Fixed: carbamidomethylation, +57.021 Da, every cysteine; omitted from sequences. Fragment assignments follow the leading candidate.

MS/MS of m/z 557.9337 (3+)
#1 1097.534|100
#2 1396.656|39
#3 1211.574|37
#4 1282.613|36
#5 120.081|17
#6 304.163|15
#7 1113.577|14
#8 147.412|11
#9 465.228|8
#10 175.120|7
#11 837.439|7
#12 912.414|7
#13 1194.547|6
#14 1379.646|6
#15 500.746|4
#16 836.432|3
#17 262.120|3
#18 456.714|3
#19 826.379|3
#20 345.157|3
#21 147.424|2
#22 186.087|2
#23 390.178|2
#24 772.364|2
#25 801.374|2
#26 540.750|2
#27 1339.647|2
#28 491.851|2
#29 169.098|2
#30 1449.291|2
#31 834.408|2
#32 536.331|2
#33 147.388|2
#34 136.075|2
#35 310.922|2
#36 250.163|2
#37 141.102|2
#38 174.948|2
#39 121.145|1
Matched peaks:
- y1 +R, 175.120
- y12, 1282.613
- y13 +G, 1339.647
- b2 +GQ, 186.087
- b4 +FG, 390.178
- b14, 1396.656
- Imm-F, 120.081
- Imm-Y, 136.075
Leading candidate: GQFGVPAGYGGNQYTR [0.85]; anything else [0.15]
PTMs: none | Matched intensity: 30% | Bonds covered: 5 of 15 | Observed mass: 1670.779 Da | Residues the ladder does not order: G1-Q2, V5-Y14

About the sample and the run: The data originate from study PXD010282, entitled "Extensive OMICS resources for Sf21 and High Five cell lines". The study's record names Spodoptera frugiperda and Trichoplusia ni. Recorded for this sample: strain: High Five; material: cells; extract: tryptic peptides, high pH reversed-phase prefractionated; method: MaxQuant Andromeda peak list, HCD FTMS. Digestion: trypsin. The peak lists were processed by MaxQuant, which moves fragments of known charge to their 1+ m/z.